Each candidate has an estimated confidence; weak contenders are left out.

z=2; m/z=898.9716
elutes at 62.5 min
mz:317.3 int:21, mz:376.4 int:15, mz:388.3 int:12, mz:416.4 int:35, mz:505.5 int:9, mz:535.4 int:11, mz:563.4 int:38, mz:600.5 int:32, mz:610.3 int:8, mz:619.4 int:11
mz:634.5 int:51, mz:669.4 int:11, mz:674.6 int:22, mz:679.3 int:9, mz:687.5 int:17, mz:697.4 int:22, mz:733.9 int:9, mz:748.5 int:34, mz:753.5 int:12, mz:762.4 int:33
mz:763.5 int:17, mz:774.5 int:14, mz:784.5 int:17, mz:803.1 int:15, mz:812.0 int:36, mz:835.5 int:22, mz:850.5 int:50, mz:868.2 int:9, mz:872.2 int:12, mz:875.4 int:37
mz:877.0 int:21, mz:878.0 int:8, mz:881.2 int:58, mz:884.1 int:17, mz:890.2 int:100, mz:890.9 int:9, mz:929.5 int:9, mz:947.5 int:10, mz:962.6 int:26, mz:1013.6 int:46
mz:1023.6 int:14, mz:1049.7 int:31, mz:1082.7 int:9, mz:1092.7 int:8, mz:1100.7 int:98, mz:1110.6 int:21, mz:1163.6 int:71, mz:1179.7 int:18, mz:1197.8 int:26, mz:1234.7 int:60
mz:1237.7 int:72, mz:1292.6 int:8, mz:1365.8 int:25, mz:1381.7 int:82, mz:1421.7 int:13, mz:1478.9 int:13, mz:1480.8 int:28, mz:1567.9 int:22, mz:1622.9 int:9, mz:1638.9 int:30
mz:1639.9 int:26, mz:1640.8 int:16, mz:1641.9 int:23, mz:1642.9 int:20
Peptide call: [+229.1629]-SVFANSSTSSPALGSR, 99%
Calculated mass: 1795.9267 Da
Precursor mass error: +1.1 ppm
Share of listed intensity explained: 52%
Cleavages seen: 13 of 15
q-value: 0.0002
Protein match: ATPase PAAT (PAAT, Q9H8K7)
Protein positions: 168-183
Neutral mass: 1795.929 Da
Stretches of unproven order: P11-A12, G14-S15
Identified fragments: {"b1": 317.3, "a2": 388.3, "b2": 416.4, "a3": 535.4, "b3": 563.4, "y6": 600.5, "b4": 634.5, "y7-H2O": 669.4, "y7": 687.5, "b5": 748.5, "y8": 774.5, "b6": 835.5, "y9": 875.4, "p-H2O++": 890.2, "y10": 962.6, "b8": 1023.6, "y11": 1049.7, "a9": 1082.7, "b9-H2O": 1092.7, "b9": 1110.6, "y12": 1163.6, "b10-H2O": 1179.7, "b10": 1197.8, "y13": 1234.7, "b12": 1365.8, "y14": 1381.7, "b13": 1478.9, "y15": 1480.8, "b15": 1622.9}

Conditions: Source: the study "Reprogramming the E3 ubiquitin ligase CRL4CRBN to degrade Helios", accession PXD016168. Source species: Homo sapiens. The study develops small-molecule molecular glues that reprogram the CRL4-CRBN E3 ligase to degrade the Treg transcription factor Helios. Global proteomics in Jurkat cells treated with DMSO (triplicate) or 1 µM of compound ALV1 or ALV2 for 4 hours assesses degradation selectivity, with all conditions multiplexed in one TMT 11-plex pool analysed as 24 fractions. Enzyme: trypsin. How were the spectra acquired? On Orbitrap Fusion Lumos, using CID. Fragment m/z values are accurate only to about 0.5.